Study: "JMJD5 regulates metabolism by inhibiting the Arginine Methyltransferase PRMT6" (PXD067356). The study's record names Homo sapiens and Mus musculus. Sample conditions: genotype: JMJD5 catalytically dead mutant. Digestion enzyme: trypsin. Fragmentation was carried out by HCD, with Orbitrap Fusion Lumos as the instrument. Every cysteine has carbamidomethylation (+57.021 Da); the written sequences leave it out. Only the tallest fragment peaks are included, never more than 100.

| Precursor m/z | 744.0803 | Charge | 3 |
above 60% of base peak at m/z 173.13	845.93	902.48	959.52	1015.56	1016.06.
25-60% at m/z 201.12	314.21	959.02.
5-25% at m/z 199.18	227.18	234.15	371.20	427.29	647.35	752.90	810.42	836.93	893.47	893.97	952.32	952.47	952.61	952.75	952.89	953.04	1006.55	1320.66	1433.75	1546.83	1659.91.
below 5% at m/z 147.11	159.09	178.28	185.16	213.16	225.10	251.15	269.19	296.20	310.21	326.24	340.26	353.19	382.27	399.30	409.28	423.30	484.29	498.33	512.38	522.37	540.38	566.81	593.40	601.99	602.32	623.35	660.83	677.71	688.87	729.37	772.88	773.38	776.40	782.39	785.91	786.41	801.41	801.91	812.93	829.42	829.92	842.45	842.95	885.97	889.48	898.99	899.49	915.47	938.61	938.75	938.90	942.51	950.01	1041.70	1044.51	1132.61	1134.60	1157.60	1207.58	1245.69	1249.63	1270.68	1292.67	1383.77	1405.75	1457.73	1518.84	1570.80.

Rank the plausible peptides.
TVLLLADQMISRIEYIHSK, 0.99

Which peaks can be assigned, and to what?
y1 147.11
y2 234.15
y3 371.20
y4 484.29
y5 647.35
y6 776.40
y7 889.48
y9 1132.61
y9++ 566.81
y10 1245.69
y10++ 623.35
y11++ 688.87
y12++ 752.90
y13++ 810.42
y14++ 845.93
y15++ 902.48
y16++ 959.02
y17++ 1015.56
b2 201.12
b3 314.21
b4 427.29
b5 540.38
y3-H2O 353.19
y13-H2O++ 801.41
y13-NH3++ 801.91
y14-H2O++ 836.93
y15-H2O++ 893.47
y15-NH3++ 893.97
y16-H2O++ 950.01
y17-H2O++ 1006.55
b3-H2O 296.20
b4-H2O 409.28
b5-H2O 522.37
b6-H2O 593.40
a2 173.13
a4 399.30
a5 512.38
int(VL-CO) 185.16
int(LL-CO) 199.18
int(VL) 213.16
int(HS) 225.10
int(LL) 227.18
int(IH) 251.15
int(VLL) 326.24
int(LLL) 340.26
y16++ isotope 959.52
y17++ isotope 1016.06